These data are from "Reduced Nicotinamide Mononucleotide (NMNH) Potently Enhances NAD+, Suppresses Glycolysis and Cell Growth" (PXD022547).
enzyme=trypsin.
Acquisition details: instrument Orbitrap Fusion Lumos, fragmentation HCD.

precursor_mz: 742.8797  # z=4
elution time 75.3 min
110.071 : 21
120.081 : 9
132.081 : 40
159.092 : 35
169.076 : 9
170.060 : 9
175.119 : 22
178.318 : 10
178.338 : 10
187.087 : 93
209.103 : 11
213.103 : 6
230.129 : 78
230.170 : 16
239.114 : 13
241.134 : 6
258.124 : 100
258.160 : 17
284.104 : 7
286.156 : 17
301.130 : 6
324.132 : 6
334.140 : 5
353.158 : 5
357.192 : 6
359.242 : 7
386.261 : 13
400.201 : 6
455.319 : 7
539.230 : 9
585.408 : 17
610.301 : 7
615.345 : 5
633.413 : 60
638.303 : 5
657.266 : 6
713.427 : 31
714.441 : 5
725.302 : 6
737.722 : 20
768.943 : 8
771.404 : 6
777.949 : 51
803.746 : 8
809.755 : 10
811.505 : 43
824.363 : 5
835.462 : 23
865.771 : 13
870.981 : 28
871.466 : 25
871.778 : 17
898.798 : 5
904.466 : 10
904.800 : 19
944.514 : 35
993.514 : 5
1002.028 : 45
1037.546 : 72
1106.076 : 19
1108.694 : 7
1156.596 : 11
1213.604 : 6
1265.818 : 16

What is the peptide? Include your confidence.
{"AWVWNTHADFADEC(cam)PK(tmt)PELLAIR": "99%"}

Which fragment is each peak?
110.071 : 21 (immonium H)
120.081 : 9 (immonium F)
132.081 : 40 (n/a)
159.092 : 35 (immonium W)
169.076 : 9 (n/a)
170.060 : 9 (n/a)
175.119 : 22 (y1)
178.318 : 10 (n/a)
178.338 : 10 (n/a)
187.087 : 93 (n/a)
209.103 : 11 (internal HA)
213.103 : 6 (n/a)
230.129 : 78 (a2)
230.170 : 16 (whole tag)
239.114 : 13 (internal TH)
241.134 : 6 (n/a)
258.124 : 100 (b2)
258.160 : 17 (internal WV-CO)
284.104 : 7 (n/a)
286.156 : 17 (internal WV)
301.130 : 6 (internal WN)
324.132 : 6 (internal HAD)
334.140 : 5 (internal ADF)
353.158 : 5 (internal NTH)
357.192 : 6 (b3)
359.242 : 7 (y3)
386.261 : 13 (n/a)
400.201 : 6 (internal VWN)
455.319 : 7 (internal PK(tmt))
539.230 : 9 (n/a)
585.408 : 17 (y5)
610.301 : 7 (n/a)
615.345 : 5 (internal C(cam)PK(tmt))
633.413 : 60 (y9++)
638.303 : 5 (n/a)
657.266 : 6 (n/a)
713.427 : 31 (y10++)
714.441 : 5 (n/a)
725.302 : 6 (n/a)
737.722 : 20 (y17+++)
768.943 : 8 (y11-H2O++)
771.404 : 6 (y18+++)
777.949 : 51 (y11++)
803.746 : 8 (n/a)
809.755 : 10 (n/a)
811.505 : 43 (y7)
824.363 : 5 (n/a)
835.462 : 23 (y12++)
865.771 : 13 (n/a)
870.981 : 28 (y13++)
871.466 : 25 (n/a)
871.778 : 17 (n/a)
898.798 : 5 (n/a)
904.466 : 10 (y21+++)
904.800 : 19 (y21+++ iso1)
944.514 : 35 (y14++)
993.514 : 5 (y15-NH3++)
1002.028 : 45 (y15++)
1037.546 : 72 (y16++)
1106.076 : 19 (y17++)
1108.694 : 7 (n/a)
1156.596 : 11 (y18++)
1213.604 : 6 (n/a)
1265.818 : 16 (y9)

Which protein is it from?
Ran-specific GTPase-activating protein (RANBP1, P43487), residues 119 to 141.

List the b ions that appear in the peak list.
b2 and b3.